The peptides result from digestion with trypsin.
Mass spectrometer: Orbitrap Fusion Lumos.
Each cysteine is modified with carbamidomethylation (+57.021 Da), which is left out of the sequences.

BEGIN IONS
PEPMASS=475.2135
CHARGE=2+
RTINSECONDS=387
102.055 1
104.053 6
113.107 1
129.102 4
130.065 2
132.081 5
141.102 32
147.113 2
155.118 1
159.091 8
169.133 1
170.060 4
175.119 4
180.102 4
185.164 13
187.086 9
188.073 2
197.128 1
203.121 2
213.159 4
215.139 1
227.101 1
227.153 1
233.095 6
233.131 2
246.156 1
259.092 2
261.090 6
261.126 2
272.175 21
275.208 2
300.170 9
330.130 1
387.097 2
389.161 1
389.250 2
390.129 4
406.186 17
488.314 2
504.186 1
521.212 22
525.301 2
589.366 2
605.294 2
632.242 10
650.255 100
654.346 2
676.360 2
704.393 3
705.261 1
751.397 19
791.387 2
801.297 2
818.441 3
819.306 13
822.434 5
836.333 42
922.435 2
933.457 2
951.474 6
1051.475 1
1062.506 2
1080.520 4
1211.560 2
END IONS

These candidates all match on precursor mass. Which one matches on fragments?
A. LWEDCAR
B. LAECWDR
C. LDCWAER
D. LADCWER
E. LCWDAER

A, i.e. LWEDCAR. In terms of matched b and y ions, the counts are 7 for A, 2 for B, 2 for C, 2 for D and 2 for E.

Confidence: confident, 99%
Peak identities:
102.06 immonium E
159.09 immonium W
175.12 y1
246.16 y2
272.18 a2
300.17 b2
389.16 y3-NH3
406.19 y3
504.19 y4-NH3
521.21 y4
632.24 y5-H2O
650.26 y5
819.31 y6-NH3
836.33 y6